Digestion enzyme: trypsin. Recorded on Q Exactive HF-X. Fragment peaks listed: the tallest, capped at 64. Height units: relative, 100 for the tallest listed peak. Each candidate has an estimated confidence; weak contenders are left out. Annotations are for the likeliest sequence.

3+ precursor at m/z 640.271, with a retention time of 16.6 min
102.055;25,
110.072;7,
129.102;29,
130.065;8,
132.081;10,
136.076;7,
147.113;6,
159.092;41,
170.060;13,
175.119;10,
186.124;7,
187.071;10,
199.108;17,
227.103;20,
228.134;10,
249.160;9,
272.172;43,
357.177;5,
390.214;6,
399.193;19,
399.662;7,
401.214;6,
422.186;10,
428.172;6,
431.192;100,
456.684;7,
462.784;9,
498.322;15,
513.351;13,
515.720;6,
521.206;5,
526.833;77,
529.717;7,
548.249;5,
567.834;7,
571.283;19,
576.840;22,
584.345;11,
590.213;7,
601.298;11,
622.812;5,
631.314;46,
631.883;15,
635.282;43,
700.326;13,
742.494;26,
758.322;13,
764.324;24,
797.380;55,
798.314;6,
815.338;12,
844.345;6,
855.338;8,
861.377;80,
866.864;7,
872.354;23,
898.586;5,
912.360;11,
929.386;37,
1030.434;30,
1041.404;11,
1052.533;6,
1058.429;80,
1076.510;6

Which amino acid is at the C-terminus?
Arginine, R.

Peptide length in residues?
Residue count: 17.

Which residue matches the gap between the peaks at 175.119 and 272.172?
Spacing 97.053 -> proline (P), residue mass 97.053.

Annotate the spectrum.
102.055 = E immonium, 159.092 = W immonium, 175.119 = y(1), 187.071 = int. GE, 199.108 = int. EP-CO, 227.103 = int. EP, 272.172 = y(2), 399.193 = y(7)-CH4SO(2+), 399.662 = b(7)-NH3(2+), 401.214 = y(3), 422.186 = y(7)-H2O(2+), 428.172 = b(8)-NH3(2+), 431.192 = y(7)(2+), 456.684 = b(9)-NH3(2+), 521.206 = b(10)-NH3(2+), 529.717 = b(10)(2+), 548.249 = y(4), 571.283 = y(5)-CH4SO, 590.213 = int. PESM(ox)E, 635.282 = y(5), 700.326 = y(6)-CH4SO, 758.322 = b(6), 764.324 = y(6), 797.380 = y(7)-CH4SO, 798.314 = b(7)-NH3, 815.338 = b(7), 844.345 = y(7)-NH3, 855.338 = b(8)-NH3, 861.377 = y(7), 866.864 = y(16)(2+), 912.360 = b(9)-NH3, 929.386 = b(9), 1030.434 = a(10), 1041.404 = b(10)-NH3, 1058.429 = b(10)

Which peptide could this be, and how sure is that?
WGQRDDGGGEPESM(ox)EPR
Confidence: 99%

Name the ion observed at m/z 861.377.
That's y(7) at m/z 861.377, in other words the last 7 residues (PESMEPR), charge 1+.